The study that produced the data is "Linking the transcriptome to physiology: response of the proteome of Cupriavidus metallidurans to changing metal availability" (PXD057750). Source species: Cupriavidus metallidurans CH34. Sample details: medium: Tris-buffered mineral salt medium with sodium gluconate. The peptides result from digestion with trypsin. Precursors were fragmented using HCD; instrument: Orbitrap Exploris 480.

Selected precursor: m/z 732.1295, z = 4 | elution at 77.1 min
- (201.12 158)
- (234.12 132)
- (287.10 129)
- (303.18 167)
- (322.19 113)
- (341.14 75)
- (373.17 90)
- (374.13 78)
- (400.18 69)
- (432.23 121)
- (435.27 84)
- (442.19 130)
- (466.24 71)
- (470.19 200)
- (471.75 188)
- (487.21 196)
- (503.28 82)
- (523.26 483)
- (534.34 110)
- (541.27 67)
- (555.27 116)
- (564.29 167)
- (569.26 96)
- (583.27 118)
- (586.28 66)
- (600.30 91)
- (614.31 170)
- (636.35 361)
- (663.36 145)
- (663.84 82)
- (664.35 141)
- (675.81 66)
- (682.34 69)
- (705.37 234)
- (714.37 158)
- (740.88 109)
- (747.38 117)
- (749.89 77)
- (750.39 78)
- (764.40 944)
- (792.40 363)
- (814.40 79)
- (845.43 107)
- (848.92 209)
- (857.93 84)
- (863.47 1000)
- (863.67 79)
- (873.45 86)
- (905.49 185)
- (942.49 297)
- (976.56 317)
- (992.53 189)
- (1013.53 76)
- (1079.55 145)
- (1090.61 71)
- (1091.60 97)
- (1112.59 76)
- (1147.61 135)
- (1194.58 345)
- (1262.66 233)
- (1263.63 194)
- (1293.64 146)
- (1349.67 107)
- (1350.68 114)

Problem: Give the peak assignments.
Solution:
ion	m/z
b3	322.19
int PNE	341.14
b4	435.27
y8++	471.75
y4	503.28
b5	534.34
int PNEVE	569.26
b11++	614.31
b12++	663.84
b13-H2O++	705.37
b13++	714.37
b14-H2O++	740.88
b14++	749.89
b14++ isotope	750.39
b15++	814.40
y7	845.43
b16-H2O++	848.92
b16++	857.93
y8	942.49
y9	1013.53
b10	1112.59
y24-H2O++	1293.64

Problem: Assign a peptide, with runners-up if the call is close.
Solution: {"LAHIVPNHETDVTAESVVAPNEVEQVK": "99%"}
Probably co-isolated: LSDGNLVQLGYGAR, 2+, precursor 731.89. Ions: b2 201.12, y3 303.18, b4 373.17, y4 466.24, b5 487.21, y5 523.26, b6 600.30, y6 636.35, y7 764.40, y8 863.47, y9 976.56, y10 1090.61